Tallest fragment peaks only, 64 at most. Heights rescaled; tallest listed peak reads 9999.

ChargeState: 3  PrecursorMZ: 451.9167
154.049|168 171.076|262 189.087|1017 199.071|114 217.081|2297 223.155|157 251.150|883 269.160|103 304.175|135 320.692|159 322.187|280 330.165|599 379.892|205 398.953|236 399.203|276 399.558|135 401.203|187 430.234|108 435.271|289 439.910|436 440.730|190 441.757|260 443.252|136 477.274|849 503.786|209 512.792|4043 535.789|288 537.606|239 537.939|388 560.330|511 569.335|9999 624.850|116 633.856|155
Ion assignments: a2 = 189.087; b2-H2O = 199.071; b2 = 217.081; y5 2+ = 320.692; b3 = 330.165; y10 3+ = 379.892; b4 = 401.203; y7 2+ = 441.757; y8 2+ = 477.274; y9-H2O 2+ = 503.786; y9 2+ = 512.792; y10-H2O 2+ = 560.330; y10 2+ = 569.335; y11-H2O 2+ = 624.850; y11 2+ = 633.856
First choice: SEIAALEVHKEK (confidence 99%)
Precursor mass error: -1.3 ppm
Matched intensity: 81%
Backbone bonds with an ion: 6 of 11
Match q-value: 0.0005

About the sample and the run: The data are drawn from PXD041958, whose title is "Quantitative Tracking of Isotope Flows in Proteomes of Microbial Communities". The sample: organism: acid mine drainage microbial community; material: biofilm; time: time point 0; setting: laboratory bioreactor, 40 °C, aerobic. The digesting enzyme was trypsin. The mass spectrometer used was LTQ Orbitrap Velos, with CID as the fragmentation method.